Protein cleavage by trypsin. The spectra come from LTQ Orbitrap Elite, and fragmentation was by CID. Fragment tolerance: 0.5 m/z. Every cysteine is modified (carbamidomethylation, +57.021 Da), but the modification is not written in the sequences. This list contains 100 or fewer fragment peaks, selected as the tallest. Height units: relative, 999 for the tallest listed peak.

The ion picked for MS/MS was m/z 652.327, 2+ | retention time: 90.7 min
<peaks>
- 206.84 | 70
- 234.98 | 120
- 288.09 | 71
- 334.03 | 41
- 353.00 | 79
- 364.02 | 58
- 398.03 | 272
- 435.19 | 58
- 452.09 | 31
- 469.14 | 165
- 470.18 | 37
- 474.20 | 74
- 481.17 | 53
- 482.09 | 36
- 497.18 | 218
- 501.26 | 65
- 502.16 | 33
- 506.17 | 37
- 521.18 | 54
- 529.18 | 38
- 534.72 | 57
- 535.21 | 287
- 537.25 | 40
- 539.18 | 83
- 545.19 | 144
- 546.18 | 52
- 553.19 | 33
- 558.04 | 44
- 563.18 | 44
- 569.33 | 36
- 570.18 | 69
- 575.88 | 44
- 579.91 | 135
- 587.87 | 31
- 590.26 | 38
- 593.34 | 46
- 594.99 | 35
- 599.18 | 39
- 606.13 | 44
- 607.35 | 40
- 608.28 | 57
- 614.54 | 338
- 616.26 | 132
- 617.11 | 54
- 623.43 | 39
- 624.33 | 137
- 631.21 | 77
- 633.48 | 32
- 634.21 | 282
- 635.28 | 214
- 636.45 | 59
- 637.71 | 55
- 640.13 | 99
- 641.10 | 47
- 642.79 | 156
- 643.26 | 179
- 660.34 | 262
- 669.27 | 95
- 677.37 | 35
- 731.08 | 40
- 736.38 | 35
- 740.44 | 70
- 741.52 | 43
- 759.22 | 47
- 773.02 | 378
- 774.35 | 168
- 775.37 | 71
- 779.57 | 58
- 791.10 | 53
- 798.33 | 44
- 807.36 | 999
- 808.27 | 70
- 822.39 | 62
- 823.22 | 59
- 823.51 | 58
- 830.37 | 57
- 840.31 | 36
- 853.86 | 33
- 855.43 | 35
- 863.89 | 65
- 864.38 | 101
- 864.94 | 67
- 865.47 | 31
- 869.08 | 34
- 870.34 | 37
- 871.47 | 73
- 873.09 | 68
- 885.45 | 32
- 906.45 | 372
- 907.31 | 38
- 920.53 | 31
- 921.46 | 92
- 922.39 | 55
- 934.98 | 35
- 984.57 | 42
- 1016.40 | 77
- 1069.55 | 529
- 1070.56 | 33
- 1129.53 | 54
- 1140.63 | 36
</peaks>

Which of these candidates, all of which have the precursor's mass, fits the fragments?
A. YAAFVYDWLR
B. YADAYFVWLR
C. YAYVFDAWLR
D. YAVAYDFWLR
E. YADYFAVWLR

Selected: C, YAYVFDAWLR.

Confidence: 99%
Interpreted peaks: 807.36 y6, 1069.55 y8, 906.45 y7, 535.21 y8++, 398.03 b3, 660.34 y5, 497.18 b4, 469.14 a4, 545.19 y4, 616.26 a5, 234.98 b2, 1016.40 b8, 474.20 y3, 288.09 y2, 808.27 y6 isotope, 830.37 b7, 1129.53 b9, 546.18 y4 isotope, 759.22 b6, 907.31 y7 isotope, 1140.63 y9, 1070.56 y8 isotope